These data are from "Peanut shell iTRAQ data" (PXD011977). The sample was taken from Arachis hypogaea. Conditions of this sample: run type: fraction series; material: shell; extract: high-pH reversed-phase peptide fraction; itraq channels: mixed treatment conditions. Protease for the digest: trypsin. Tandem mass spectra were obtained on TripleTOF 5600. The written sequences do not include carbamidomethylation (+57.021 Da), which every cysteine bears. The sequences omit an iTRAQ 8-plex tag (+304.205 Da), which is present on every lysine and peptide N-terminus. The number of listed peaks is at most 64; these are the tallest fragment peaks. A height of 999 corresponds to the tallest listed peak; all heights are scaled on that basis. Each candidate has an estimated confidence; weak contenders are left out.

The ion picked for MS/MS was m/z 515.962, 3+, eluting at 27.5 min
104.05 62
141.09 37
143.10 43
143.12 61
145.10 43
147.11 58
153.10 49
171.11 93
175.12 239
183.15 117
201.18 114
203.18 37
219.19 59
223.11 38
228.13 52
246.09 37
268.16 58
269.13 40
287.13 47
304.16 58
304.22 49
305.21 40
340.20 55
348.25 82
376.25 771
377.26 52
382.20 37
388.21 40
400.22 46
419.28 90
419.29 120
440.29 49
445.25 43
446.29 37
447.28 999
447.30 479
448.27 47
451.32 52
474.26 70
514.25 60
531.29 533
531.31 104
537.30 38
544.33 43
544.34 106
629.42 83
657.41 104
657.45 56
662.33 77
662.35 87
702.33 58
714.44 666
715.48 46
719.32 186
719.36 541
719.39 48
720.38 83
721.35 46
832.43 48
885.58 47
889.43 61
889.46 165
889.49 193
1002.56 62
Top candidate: AAPLGLGMGGLER
Certainty: 99%
Alternative assignments: none
PTMs: only the fixed ones
Molecular formula: C60[13C]7H116N19[15N]O19S
Calculated monoisotopic mass: 1544.8652 Da
Explained intensity: 65%
Precursor neutral mass: 1544.864 Da
Peak annotations:
imm M	104.05
int. LG-CO	143.12
int. LG	171.11
y1+	175.12
int. PLG	268.16
y2-NH3+	287.13
y2+	304.16
intact tag	305.21
a1+	348.25
b1+	376.25
y3-NH3+	400.22
a2+	419.29
b2+	447.28
y4+	474.26
y5-NH3+	514.25
y5+	531.29
b3+	544.34
a4+	629.42
b4+	657.41
y6+	662.33
y7-NH3+	702.33
b5+	714.44
y7+	719.36
y8+	832.43
y9+	889.46